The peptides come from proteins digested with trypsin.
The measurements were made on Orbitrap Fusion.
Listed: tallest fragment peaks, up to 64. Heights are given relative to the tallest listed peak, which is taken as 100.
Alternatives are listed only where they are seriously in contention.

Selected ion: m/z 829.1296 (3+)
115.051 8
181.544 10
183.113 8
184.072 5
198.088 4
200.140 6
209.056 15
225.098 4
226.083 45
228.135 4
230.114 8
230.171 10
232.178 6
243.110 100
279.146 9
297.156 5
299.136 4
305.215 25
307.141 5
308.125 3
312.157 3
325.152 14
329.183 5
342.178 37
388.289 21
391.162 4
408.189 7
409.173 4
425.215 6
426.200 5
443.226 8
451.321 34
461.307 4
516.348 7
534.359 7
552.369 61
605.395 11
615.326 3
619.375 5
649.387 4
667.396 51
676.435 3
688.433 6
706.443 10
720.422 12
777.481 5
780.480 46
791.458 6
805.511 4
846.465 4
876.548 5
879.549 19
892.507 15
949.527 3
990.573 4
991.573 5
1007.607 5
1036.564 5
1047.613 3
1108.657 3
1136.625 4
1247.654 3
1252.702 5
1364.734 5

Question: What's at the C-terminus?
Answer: Residue: lysine (K).

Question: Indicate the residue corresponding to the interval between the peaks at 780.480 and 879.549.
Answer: The gap equals 99.069 and corresponds to valine (V), which has a residue mass of 99.068.

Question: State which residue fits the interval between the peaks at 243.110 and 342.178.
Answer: For a gap of 99.068, the match is valine (V), with residue mass 99.068.

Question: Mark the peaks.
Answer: 200.140 = internal-QV-CO | 225.098 = b2-H2O | 226.083 = b2-NH3 | 228.135 = internal-QV | 230.114 = internal-TQ | 243.110 = b2 | 305.215 = whole tag | 325.152 = b3-NH3 | 329.183 = internal-QVT | 342.178 = b3 | 425.215 = b4-H2O | 426.200 = b4-NH3 | 443.226 = b4 | 451.321 = y1 | 534.359 = y2-H2O | 552.369 = y2 | 605.395 = internal-ATK(tmtpro) | 619.375 = internal-K(tmtpro)AD | 649.387 = y3-H2O | 667.396 = y3 | 676.435 = internal-ATK(tmtpro)A | 706.443 = internal-TATK(tmtpro) | 720.422 = internal-TK(tmtpro)AD | 780.480 = y4 | 879.549 = y5 | 990.573 = y6-NH3 | 1007.607 = y6 | 1047.613 = b7 | 1108.657 = y7 | 1252.702 = y9

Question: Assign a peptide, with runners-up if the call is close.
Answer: NQVTATK(tmtpro)ADGSTQVIDTK(tmtpro) (99%)

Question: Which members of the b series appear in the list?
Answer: b2, b3, b4 and b7.

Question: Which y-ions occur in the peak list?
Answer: y1, y2, y3, y4, y5, y6, y7 and y9.

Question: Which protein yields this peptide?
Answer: Dihydrolipoyl dehydrogenase, mitochondrial (Dld, O08749), residues 160 to 177.

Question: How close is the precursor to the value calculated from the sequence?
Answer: Computed m/z 829.1300, giving -0.4 ppm error.